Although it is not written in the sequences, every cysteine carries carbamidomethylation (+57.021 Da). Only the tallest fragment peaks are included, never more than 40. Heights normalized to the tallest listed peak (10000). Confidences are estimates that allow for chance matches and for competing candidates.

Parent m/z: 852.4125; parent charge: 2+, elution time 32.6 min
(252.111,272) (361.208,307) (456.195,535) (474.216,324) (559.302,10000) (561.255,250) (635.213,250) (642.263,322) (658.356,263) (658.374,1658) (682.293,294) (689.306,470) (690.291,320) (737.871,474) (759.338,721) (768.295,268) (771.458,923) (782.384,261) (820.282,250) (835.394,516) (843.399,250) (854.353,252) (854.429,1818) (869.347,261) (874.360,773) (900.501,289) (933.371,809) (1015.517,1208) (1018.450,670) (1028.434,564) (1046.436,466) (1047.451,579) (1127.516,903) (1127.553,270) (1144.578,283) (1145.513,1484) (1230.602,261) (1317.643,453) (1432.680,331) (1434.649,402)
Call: ASIDSSQDELVPTDVK - 99%
PTMs: none | Molecular formula: C71H118N18O30 | Monoisotopic mass: 1702.8261 Da | Precursor mass error: -9.2 ppm | Explained intensity: 66% | Cleavages seen: 10 of 15
Fragment annotation: 361.208: y3 | 474.216: b5 | 559.302: y5 | 561.255: b6 | 658.374: y6 | 689.306: b7 | 771.458: y7 | 843.399: parent-H2O++ | 900.501: y8 | 933.371: b9 | 1015.517: y9 | 1028.434: b10-H2O | 1127.516: b11-H2O | 1145.513: b11 | 1230.602: y11 | 1317.643: y12 | 1432.680: y13

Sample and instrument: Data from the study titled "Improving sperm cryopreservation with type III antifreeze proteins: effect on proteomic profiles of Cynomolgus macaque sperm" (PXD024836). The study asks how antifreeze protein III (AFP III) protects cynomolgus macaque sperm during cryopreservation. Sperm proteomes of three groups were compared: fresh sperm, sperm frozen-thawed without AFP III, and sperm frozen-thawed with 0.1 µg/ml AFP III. Experimental condition: organism: Macaca fascicularis; material: sperm. Digestion enzyme: trypsin. Analysis was carried out on timsTOF Pro.